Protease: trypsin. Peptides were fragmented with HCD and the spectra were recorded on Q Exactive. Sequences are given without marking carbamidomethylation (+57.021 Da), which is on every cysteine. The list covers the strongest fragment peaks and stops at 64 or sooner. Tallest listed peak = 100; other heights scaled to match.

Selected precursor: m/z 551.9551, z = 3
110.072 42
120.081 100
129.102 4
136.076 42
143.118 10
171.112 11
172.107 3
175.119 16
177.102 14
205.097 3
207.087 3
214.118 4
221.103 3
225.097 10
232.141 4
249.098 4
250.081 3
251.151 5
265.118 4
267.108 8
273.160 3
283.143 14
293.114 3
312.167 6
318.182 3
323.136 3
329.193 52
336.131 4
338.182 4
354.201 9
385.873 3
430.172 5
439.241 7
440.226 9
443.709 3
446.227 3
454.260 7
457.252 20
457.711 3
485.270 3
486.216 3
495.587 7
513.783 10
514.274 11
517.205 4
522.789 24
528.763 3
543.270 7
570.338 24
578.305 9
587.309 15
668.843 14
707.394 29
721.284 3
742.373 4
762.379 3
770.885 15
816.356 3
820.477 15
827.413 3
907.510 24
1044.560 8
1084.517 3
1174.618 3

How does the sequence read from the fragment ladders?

Precursor at m/z 551.9551 and 3+, hence neutral mass 1652.843 Da.

y series (read from the C-terminus; start 19.018, water plus a proton):
y1 175.119: +156.101 = R
y2 232.141: +57.022 = G
y3 329.193: +97.052 = P
y4 457.252: +128.059 = Q
y5 570.338: +113.086 = L/I
y6 707.394: +137.056 = H
y7 820.477: +113.083 = L/I
y8 907.510: +87.033 = S
y9 1044.560: +137.050 = H
The gap from the last y ion to the whole peptide (MH+) is 609.29, which corresponds to a stretch that the mass alone does not identify

The b-ion series, read from the N-terminus, with a start of 1.007 (one proton):
b2 171.112: +170.105 = maybe A + V, or G + L/I; order not shown
b3 318.182: +147.070 = F
b? 1084.517: +766.335 = a stretch that the mass alone does not identify

Across the two ladders, b 318.182 to the complement of y 1044.560: 292.12 = maybe E + Y; order not shown

Combined: <170.105>F<292.12>HSLHLQPGR. These steps give only the mass of each gap. Mass does not tell L from I, so L stands for either.

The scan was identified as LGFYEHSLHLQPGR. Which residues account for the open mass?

LG weighs 170.106, for the gap of 170.105.
YE weighs 292.106, for the gap of 292.12.
Whole peptide: calculated 1652.842 Da, measured 1652.843.

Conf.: near certain, 99%
Peak annotations: 110.072 imm(H), 120.081 imm(F), 136.076 imm(Y), 143.118 a2, 171.112 b2, 175.119 y1, 177.102 int. GF-CO, 205.097 int. GF, 207.087 int. HS-H2O, 225.097 int. HS, 232.141 y2, 249.098 int. EH-H2O, 251.151 int. LH, 265.118 int. YE-CO, 267.108 int. EH, 293.114 int. YE, 312.167 y3-NH3, 318.182 b3, 329.193 y3, 338.182 int. HSL, 354.201 y6(2+), 430.172 int. YEH, 439.241 y4-H2O, 440.226 y4-NH3, 446.227 y11(3+), 454.260 y8(2+), 457.252 y4, 513.783 y9-H2O(2+), 514.274 y9-NH3(2+), 517.205 int. YEHS, 522.789 y9(2+), 570.338 y5, 578.305 y10-H2O(2+), 587.309 y10(2+), 668.843 y11(2+), 707.394 y6, 742.373 y12(2+), 762.379 y13-NH3(2+), 770.885 y13(2+), 820.477 y7, 907.510 y8, 1044.560 y9, 1084.517 b9